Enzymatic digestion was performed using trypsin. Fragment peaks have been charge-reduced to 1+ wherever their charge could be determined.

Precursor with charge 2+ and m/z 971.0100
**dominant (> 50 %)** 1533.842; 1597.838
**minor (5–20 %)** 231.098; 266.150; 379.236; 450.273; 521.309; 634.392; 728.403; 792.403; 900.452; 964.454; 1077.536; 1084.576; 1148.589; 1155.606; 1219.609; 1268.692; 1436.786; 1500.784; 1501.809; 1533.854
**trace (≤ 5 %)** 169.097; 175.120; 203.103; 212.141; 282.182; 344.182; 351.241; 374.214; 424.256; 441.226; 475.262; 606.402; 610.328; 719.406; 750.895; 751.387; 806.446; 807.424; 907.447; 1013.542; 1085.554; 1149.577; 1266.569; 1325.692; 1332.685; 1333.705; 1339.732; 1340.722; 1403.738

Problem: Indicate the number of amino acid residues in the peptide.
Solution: 20 residues in total.

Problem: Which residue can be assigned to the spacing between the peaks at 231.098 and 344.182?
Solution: The separation is 113.084, consistent with leucine or isoleucine (L/I) at residue mass 113.084.

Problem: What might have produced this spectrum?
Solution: TEIPPALAALGDGM[+15.9949]ITAGAR, probability 99%

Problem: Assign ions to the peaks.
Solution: internal PA 169.097, y1 175.120, a2 203.103, b2 231.098, internal PPA 266.150, internal PAL 282.182, b3 344.182, y4 374.214, internal IPPA 379.236, internal PALAA 424.256, internal PPALA 450.273, y5 475.262, internal PPALAA 521.309, y8-CH4SO 728.403, y16^2 750.895, y8 792.403, y10-CH4SO 900.452, y10 964.454, y11-CH4SO 1013.542, y11 1077.536, y12-CH4SO 1084.576, y13-CH4SO 1155.606, y13 1219.609, y14-CH4SO 1268.692, y14 1332.685, y15-CH4SO 1339.732, y15 1403.738, y16-CH4SO 1436.786, y16 1500.784, y17-CH4SO 1533.842, y17 1597.838